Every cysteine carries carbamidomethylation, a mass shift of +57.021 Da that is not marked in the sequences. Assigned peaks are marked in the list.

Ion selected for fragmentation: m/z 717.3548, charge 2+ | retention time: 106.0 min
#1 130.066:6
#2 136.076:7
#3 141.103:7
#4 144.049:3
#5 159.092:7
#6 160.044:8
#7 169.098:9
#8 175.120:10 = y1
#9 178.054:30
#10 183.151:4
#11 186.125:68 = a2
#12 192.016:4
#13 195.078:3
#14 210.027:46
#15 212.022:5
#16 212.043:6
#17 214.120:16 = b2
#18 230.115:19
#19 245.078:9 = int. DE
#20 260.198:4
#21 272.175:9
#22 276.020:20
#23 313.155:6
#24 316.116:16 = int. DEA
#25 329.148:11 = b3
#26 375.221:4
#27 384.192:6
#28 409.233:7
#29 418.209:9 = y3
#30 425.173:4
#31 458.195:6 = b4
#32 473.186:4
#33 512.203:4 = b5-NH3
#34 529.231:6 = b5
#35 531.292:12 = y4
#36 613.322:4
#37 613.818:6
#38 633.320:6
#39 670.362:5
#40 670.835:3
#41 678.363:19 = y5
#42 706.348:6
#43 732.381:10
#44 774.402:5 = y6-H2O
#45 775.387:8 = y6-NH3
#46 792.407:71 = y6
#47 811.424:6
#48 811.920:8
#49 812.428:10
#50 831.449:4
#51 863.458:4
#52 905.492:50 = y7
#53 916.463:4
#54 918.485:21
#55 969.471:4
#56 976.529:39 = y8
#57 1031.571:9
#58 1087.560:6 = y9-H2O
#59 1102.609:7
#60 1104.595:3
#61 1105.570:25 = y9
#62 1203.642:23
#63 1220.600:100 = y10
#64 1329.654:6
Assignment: NVDEAINFINER
Conf.: confident
Lower-ranked matches: none found
Formula: C61H96N18O22 | Monoisotopic mass: 1432.6947 Da | Precursor mass error: +0.3 ppm | Matched intensity: 57% | Bonds covered: 9 of 11 | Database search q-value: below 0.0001 | Protein match: Aldehyde dehydrogenase family 3 member A2 (ALDH3A2, P51648) | Protein positions: 344-355 | Organism: Homo sapiens | Precursor neutral mass: 1432.695 Da | Residues the ladder does not order: N1-V2, N10-E11

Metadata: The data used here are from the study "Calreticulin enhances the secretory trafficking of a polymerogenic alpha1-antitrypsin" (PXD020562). Taxonomy: Homo sapiens. Experimental condition: strain: Huh7.5; material: hepatoma cells; treatment: transfected with eYFP-ATZ; extract: GFP-Trap pull-down of eYFP-ATZ. Digestion protease: trypsin. Fragmentation by HCD.